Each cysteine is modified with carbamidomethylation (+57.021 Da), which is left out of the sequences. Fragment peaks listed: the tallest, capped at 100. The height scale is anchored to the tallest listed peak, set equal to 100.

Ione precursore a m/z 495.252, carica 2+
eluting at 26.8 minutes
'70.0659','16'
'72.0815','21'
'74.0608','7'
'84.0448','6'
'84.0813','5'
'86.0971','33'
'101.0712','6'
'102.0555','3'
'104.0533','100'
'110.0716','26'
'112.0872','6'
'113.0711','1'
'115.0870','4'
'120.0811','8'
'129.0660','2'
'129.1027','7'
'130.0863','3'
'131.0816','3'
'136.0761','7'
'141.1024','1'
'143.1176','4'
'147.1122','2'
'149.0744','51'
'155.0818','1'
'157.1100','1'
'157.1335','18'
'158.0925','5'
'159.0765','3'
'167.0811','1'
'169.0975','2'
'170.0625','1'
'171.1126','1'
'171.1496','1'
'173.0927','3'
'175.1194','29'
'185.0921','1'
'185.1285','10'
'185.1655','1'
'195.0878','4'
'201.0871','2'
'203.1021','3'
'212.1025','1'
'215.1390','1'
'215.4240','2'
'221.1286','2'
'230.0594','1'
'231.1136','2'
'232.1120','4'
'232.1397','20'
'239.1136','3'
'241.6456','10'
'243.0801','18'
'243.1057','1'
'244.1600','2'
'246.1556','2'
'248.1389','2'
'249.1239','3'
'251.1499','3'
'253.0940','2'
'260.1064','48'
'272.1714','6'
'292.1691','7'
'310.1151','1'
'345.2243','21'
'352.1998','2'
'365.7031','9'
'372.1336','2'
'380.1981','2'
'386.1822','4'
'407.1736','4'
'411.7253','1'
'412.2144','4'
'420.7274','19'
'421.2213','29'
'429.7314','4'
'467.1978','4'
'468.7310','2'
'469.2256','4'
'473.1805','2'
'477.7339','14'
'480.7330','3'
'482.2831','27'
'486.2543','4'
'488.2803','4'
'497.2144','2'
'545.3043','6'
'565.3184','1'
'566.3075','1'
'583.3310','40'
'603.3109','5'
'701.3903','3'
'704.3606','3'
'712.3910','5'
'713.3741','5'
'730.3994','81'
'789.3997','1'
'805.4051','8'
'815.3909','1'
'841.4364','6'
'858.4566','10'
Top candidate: MQFTHLGR, probability 99%
Molecular formula: C43H68N14O11S; Intensity explained: 69%; Bonds covered: 7 of 7; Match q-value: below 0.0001; Taxon: Frankia alni; Measured neutral mass: 988.489 Da; Order not shown by the fragments: none
Assigned peaks: {"Imm-M": 104.05, "y6": 730.40, "b2": 260.11, "y5": 583.33, "Imm-L/I": 86.10, "y7-NH3++": 421.22, "y1": 175.12, "y4": 482.28, "Imm-H": 110.07, "y3": 345.22, "y2": 232.14, "y7-H2O++": 420.73, "b2-NH3": 243.08, "y4++": 241.65, "y7": 858.46, "y6++": 365.70, "Imm-F": 120.08, "Imm-T": 74.06, "y5++": 292.17, "y7-NH3": 841.44, "Imm-Q": 101.07, "Imm-Q-NH3": 84.04, "Imm-R-NH3": 112.09, "y6-NH3": 713.37, "y6-H2O": 712.39, "y1-NH3": 158.09, "b3": 407.17, "int LG-CO": 143.12, "a2": 232.11, "int FTH": 386.18, "y7++": 429.73, "int TH": 239.11, "int HL": 251.15, "int FT": 249.12, "int THL": 352.20, "int FT-CO": 221.13, "int FT-H2O": 231.11, "int LG": 171.11, "y1-H2O": 157.11, "y5-NH3": 566.31, "y5-H2O": 565.32, "b7": 815.39}

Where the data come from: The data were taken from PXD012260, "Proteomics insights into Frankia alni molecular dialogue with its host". The sample was taken from Frankia alni ACN14a. Sample conditions: strain: ACN14a. Enzyme used for proteolysis: trypsin. The instrument used was Q Exactive.